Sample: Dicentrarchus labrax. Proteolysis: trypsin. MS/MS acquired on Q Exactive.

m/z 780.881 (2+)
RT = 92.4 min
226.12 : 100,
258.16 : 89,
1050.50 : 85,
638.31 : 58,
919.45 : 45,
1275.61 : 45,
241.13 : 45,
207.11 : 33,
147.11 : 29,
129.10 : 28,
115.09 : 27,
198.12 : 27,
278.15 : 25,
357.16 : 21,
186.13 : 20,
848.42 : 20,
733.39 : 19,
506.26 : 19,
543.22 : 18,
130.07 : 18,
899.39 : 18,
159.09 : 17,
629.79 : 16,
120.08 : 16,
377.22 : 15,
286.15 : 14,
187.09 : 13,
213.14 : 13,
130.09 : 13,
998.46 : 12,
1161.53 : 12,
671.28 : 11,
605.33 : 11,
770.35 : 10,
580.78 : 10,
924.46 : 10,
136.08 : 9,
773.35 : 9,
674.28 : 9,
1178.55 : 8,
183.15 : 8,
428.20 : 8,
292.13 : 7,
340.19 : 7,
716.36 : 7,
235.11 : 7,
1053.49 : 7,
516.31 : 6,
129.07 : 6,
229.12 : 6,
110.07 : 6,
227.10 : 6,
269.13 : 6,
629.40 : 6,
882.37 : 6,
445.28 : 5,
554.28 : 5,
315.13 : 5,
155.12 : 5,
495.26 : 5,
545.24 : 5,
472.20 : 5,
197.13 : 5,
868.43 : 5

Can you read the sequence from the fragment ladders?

A precursor at m/z 780.881 with charge 2+ means a neutral mass of 1559.747 Da.

y series, C-terminal end first, starting from the mass of water plus a proton (19.018):
y1 147.11: +128.09 = K
y2 278.15: +131.04 = M
y3 377.22: +99.07 = V
y4 506.26: +129.04 = E
y5 605.33: +99.07 = V
y6 733.39: +128.06 = Q
y7 848.42: +115.03 = D
y8 919.45: +71.03 = A
y9 1050.50: +131.05 = M
y10 1178.55: +128.05 = Q
y11 1275.61: +97.06 = P
Delta mass, final y ion to intact peptide (MH+): 285.14 = possibly E + R, or V + W (order not shown)

Combined: (285.14 Da)PQMADQVEVMK. These steps give only the mass of each gap.

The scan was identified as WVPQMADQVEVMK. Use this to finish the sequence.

Gap 285.14 -> WV (285.148)
Calculated mass 1559.748 Da; observed 1559.747 Da.

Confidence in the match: 0.99
Fragment annotation: 226.12: PQ internal; 258.16: a2; 1050.50: y9; 638.31: y11^2+; 919.45: y8; 1275.61: y11; 147.11: y1; 129.10: y1-H2O; 198.12: PQ-CO internal; 278.15: y2; 357.16: PQM internal; 848.42: y7; 733.39: y6; 506.26: y4; 543.22: PQMAD internal; 159.09: Imm-W; 629.79: y11-NH3^2+; 377.22: y3; 286.15: b2; 130.09: y1-NH3; 1161.53: y10-NH3; 671.28: PQMADQ internal; 605.33: y5; 580.78: y10-H2O^2+; 1178.55: y10; 428.20: PQMA internal; 716.36: y6-NH3; 229.12: VE internal; 315.13: ADQ internal; 472.20: DQVE internal; 197.13: VP internal